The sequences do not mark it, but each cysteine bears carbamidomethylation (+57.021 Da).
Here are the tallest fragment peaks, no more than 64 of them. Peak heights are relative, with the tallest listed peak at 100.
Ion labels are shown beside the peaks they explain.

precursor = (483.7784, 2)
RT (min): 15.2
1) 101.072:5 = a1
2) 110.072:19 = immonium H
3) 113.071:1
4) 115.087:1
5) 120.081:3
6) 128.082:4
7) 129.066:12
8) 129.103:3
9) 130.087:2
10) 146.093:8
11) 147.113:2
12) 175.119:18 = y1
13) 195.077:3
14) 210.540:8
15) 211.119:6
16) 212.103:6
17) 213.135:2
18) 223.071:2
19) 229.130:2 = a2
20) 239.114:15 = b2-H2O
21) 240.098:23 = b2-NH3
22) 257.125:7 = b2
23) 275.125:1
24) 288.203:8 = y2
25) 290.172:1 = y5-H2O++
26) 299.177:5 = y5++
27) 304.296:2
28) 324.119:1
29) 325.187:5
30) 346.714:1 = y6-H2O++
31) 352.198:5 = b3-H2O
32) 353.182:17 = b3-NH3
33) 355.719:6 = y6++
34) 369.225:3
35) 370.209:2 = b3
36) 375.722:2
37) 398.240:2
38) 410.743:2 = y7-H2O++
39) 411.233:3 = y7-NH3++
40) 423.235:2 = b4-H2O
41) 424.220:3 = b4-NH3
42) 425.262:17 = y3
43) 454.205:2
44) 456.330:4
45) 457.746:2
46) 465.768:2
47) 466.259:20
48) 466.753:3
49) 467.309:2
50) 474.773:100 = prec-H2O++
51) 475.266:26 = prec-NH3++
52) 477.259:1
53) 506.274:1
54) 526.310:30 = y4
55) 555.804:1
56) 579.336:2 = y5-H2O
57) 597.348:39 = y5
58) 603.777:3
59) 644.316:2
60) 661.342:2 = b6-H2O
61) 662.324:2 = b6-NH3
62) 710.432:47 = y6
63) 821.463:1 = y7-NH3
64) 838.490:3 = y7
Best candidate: QQLATHLR - 99%
Theoretical neutral mass: 965.5407 Da
Intensity explained: 77%
Source protein: Zinc finger protein 212 (ZNF212, Q9UDV6)
Residues: 329-336

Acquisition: The analysed material came from Homo sapiens. Recorded for this sample: strain: U2OS; material: cells; method: Q Exactive HF; fraction: F4. Proteins were proteolysed with trypsin. Peptide fragmentation: HCD.